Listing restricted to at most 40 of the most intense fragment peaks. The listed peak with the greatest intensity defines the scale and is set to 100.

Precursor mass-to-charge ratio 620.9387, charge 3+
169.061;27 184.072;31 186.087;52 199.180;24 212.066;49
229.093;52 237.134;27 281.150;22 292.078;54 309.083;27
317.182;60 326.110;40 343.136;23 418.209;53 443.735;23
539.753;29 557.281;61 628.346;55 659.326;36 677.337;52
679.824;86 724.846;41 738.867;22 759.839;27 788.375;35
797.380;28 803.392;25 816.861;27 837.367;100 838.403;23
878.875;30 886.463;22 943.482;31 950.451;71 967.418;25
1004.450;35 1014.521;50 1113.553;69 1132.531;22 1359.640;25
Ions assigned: 281.150 y2, 418.209 y3, 628.346 y5, 788.375 y6, 1004.450 y8, 679.824 y11++, 759.839 y12++, 816.861 y13++, 229.093 b2, 343.136 b3, 212.066 b2-NH3, 326.110 b3-NH3
Candidate: NNNC[Carbamidomethyl]PEKTDC[Carbamidomethyl]PIHVY
Confidence in the match: 99%
Molecular formula: C77H117N23O27S2; Theoretical neutral mass: 1859.7931 Da; Matched intensity: 32%; Bonds covered: 8 of 14; Precursor neutral mass: 1859.794 Da; Specificity: one end was not made by the enzyme; Stretches of unproven order: P5-K7, T8-D9, P11-I12, V14-Y15

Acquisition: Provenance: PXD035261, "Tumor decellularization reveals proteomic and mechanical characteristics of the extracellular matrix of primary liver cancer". Derived from Homo sapiens. The study characterizes the extracellular matrix of primary liver cancers (hepatocellular carcinoma and cholangiocarcinoma) by decellularizing tumor and adjacent liver tissue and profiling the matrix proteome, alongside mechanical testing. Tumor and adjacent non-tumor matrix scaffolds from patients were analyzed by label-free proteomics, some with repeat injections. Proteolytic enzyme: trypsin. Fragmentation was carried out by HCD, with Orbitrap Fusion Lumos as the instrument.